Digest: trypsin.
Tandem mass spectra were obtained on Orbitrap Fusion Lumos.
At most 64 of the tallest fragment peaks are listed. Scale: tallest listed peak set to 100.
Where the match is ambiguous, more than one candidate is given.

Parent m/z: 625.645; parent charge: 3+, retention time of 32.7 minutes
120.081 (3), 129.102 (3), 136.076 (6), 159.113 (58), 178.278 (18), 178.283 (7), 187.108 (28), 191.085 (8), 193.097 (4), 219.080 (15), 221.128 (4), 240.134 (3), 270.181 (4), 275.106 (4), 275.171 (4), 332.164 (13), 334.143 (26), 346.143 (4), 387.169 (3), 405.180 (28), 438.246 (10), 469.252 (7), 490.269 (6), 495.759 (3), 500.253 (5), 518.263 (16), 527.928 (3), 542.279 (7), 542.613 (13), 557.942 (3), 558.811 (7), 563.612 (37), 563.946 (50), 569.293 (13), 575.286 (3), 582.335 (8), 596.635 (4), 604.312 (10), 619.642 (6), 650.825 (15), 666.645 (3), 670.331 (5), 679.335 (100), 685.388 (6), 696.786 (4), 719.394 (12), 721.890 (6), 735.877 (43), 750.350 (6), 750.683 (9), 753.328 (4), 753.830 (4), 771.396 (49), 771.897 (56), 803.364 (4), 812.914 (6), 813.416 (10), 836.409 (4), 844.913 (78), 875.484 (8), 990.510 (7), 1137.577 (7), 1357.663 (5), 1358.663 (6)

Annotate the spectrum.
679.335 y12^2
844.913 y15^2
159.113 a2
771.897 y14^2+i
563.946 y15^3+i
771.396 y14^2
735.877 y13^2
563.612 y15^3
405.180 b4
187.108 b2
334.143 b3
518.263 b5
650.825 y11^2
219.080 M(ox)A internal
569.293 y10^2
332.164 M(ox)AL internal
719.394 y6
604.312 precursor-CH4SO^3
813.416 y15-CH4SO^2+i
438.246 y8^2
582.335 y5
191.085 M(ox)A-CO internal
875.484 y8
990.510 y9
469.252 y4
1137.577 y10
490.269 a5
812.914 y15-CH4SO^2
619.642 precursor-H2O^3
136.076 Imm-Y
1358.663 y12+i
1357.663 y12
670.331 y12-H2O^2
500.253 b5-H2O
596.635 y16^3
275.171 y2
575.286 b6
129.102 y1-H2O
120.081 Imm-F
387.169 b4-H2O
495.759 y9^2

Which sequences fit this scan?
SVM(ox)ALGYFDGVHLGHQK (0.99)